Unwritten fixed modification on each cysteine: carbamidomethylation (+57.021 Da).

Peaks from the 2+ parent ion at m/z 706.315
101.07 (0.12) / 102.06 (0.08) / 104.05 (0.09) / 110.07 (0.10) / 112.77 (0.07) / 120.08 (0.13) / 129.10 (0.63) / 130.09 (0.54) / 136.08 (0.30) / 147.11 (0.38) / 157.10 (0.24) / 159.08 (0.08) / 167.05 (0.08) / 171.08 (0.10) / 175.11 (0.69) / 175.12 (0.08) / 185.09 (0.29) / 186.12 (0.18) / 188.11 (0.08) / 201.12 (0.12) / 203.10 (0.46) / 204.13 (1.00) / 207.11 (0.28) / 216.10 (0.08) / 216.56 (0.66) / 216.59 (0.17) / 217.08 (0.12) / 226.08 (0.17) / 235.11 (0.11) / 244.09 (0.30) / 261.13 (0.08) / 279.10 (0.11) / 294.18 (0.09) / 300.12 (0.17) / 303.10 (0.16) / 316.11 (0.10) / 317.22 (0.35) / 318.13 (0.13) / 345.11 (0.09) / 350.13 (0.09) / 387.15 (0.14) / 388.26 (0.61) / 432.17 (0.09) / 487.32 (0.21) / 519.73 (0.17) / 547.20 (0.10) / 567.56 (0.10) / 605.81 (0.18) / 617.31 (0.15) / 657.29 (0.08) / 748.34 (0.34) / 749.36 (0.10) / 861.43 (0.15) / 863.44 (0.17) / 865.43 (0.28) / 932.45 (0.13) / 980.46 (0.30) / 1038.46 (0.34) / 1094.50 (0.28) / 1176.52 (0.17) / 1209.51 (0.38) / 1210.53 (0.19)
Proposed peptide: TTDNDCSMVALGK (0.99)
PTMs: only the fixed ones; Chemical formula: C55H94N16O23S2; Theoretical neutral mass: 1410.6119 Da; Bond coverage: 9 of 12; Source protein: 5-hydroxytryptamine receptor 2A (HTR2A, P28223); Location: 438-450; Organism: Homo sapiens; Precursor neutral mass: 1410.615 Da
Peaks accounted for:
104.05  M immonium
129.10  y1-H2O
130.09  y1-NH3
147.11  y1
175.11  a2
185.09  b2-H2O
186.12  y2-H2O
203.10  b2
204.13  y2
217.08  internal TD
300.12  b3-H2O
317.22  y3
318.13  b3
345.11  internal DND
388.26  y4
432.17  b4
487.32  y5
547.20  b5
865.43  y8
980.46  y9
1094.50  y10
1209.51  y11

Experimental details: Material from Homo sapiens was analysed. Conditions of this sample: material: brain tissue; clinical group: idiopathic Parkinson's disease. Digest: trypsin. Instrument: Q Exactive HF; fragmentation: HCD.